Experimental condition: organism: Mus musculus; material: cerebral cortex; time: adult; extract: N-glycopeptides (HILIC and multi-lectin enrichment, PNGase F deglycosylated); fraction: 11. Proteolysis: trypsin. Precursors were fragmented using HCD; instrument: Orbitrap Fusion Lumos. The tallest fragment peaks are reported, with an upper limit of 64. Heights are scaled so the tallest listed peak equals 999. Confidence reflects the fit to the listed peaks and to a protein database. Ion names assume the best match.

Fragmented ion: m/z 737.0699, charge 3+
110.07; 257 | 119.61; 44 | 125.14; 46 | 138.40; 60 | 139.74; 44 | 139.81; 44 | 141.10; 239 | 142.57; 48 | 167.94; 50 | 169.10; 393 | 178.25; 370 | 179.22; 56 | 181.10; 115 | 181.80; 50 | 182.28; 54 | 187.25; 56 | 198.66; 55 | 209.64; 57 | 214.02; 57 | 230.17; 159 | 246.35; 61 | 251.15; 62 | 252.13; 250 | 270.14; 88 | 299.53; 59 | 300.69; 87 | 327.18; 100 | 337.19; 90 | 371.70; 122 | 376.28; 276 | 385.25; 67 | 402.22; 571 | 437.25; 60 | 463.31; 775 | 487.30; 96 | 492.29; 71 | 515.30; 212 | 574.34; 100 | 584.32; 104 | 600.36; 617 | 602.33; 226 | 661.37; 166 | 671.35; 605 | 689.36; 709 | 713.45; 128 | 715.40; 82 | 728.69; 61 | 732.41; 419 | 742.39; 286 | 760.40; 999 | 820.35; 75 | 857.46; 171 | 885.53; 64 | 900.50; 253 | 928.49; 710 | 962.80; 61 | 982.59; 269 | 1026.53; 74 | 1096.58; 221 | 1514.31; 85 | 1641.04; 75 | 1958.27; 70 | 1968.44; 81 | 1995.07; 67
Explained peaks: y1 +K(tmt) = 376.28 | y2 +S = 463.31 | y3 +H = 600.36 | y3++ = 300.69 | y4 +L = 713.45 | y6 +TA = 885.53 | y7 +P = 982.59 | b2 +(tmt)-GN(deam) = 402.22 | b3 +L = 515.30 | b4 +S = 602.33 | b5 +S = 689.36 | b6 +A = 760.40 | b7 +P = 857.46 | b8 +A = 928.49 | b10 +PA = 1096.58 | b4-H2O = 584.32 | b5-H2O = 671.35 | b6-H2O = 742.39 | a3 = 487.30 | a4 = 574.34 | a5 = 661.37 | a6 = 732.41 | a8 = 900.50 | int. AP-CO = 141.10 | int. AP = 169.10 | int. LH = 251.15 | int. PTA-H2O = 252.13 | int. PTA = 270.14 | int. APAP = 337.19 | imm(H) = 110.07 | tag ion = 230.17
Shortlist:
1. (tmt)-GN(deam)LSSAPAPAMPTALHSK(tmt) (50%)
2. (tmt)-GN(deam)ISSAPAPAMPTALHSK(tmt) (50%)
I/L variants: identical fragment masses.
Measured neutral mass: 2208.188 Da